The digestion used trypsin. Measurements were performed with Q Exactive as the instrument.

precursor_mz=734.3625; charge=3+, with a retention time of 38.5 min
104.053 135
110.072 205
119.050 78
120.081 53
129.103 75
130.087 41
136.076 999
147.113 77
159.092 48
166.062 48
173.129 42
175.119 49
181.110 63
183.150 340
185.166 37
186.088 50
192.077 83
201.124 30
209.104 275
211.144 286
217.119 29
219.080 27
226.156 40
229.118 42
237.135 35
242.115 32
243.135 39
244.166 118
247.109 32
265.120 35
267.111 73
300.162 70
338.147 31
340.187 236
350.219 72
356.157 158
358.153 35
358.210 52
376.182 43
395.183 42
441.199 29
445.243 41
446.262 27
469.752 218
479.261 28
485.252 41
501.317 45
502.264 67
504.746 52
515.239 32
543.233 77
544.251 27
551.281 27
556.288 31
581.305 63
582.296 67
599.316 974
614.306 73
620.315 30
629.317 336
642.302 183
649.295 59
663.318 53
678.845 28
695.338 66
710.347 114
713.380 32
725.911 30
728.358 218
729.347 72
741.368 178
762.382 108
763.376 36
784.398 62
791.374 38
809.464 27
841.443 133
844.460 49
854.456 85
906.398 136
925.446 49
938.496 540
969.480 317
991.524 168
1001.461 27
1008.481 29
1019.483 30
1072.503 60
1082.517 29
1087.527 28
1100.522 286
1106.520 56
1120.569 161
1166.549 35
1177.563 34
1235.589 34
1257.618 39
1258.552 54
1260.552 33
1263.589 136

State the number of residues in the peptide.
Residue count: 20.

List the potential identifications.
GQYGHVVIDMYPLEPGSNPK
How sure: firm

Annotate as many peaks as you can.
104.053 -> Imm-M | 110.072 -> Imm-H | 129.103 -> y1-H2O | 130.087 -> y1-NH3 | 136.076 -> Imm-Y | 147.113 -> y1 | 183.150 -> int PL-CO | 186.088 -> b2 | 201.124 -> int ID-CO | 211.144 -> int PL | 226.156 -> y2-H2O | 229.118 -> int ID | 237.135 -> int HV | 242.115 -> int PGS | 243.135 -> int LE | 244.166 -> y2 | 300.162 -> y6²⁺ | 340.187 -> int PLE | 356.157 -> int PGSN | 358.153 -> int YGH | 358.210 -> y3 | 445.243 -> y4 | 469.752 -> y9²⁺ | 502.264 -> y5 | 515.239 -> a5 | 543.233 -> b5 | 551.281 -> y10²⁺ | 581.305 -> y6-H2O | 582.296 -> y6-NH3 | 599.316 -> y6 | 614.306 -> a6 | 642.302 -> b6 | 710.347 -> y7-H2O | 728.358 -> y7 | 741.368 -> b7 | 841.443 -> y8 | 854.456 -> b8 | 938.496 -> y9 | 969.480 -> b9 | 1019.483 -> b19-NH3²⁺ | 1082.517 -> b10-H2O | 1100.522 -> b10 | 1235.589 -> a11 | 1263.589 -> b11

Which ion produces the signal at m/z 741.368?
The signal at m/z 741.368 is annotated b7: the first 7 residues (GQYGHVV), charge 1+.

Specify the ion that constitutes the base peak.
The signal at m/z 136.076 is annotated Imm-Y: the immonium ion of tyrosine.